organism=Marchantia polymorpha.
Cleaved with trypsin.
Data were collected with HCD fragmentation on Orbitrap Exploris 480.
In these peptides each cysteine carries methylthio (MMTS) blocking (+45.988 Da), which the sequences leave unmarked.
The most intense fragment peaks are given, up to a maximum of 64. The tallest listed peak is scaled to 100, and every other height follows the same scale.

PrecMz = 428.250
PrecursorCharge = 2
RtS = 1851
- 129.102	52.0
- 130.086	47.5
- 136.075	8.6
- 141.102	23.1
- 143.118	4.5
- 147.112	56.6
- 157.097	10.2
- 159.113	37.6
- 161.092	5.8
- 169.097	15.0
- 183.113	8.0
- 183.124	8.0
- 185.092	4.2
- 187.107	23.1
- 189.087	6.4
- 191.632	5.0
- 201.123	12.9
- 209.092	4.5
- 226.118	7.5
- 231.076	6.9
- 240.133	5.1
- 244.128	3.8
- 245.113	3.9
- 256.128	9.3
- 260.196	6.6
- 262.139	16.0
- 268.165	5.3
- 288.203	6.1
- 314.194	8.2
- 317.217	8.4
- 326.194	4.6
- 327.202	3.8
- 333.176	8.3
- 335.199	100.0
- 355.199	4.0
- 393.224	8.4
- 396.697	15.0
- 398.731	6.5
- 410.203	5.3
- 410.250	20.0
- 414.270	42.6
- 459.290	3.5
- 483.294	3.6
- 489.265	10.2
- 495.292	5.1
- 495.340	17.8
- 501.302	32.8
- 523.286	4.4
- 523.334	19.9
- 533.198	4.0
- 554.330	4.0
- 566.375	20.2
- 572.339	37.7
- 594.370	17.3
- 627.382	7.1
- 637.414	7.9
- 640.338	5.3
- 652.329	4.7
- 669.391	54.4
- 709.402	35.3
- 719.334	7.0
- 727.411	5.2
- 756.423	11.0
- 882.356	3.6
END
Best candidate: VSPASPGLK
Assignment confidence: 99%
Modifications: none
Molecular formula: C38H66N10O12
Theoretical neutral mass: 854.4862 Da
Share of listed intensity explained: 61%
Cleavages seen: 8 of 8
Organism: Marchantia polymorpha
Precursor neutral mass: 854.485 Da
Residues the ladder does not order: none
Peaks accounted for: 129.10: y1-H2O; 130.09: y1-NH3; 147.11: y1; 157.10: int. SP-CO; 159.11: a2; 169.10: b2-H2O; 185.09: int. SP; 187.11: b2; 256.13: int. SPA; 260.20: y2; 268.17: int. PGL; 317.22: y3; 326.19: y7-H2O++; 327.20: a4; 335.20: y7++; 355.20: b4; 410.20: int. PASPG; 414.27: y4; 483.29: y5-H2O; 501.30: y5; 523.29: int. PASPGL; 554.33: y6-H2O; 572.34: y6; 669.39: y7; 756.42: y8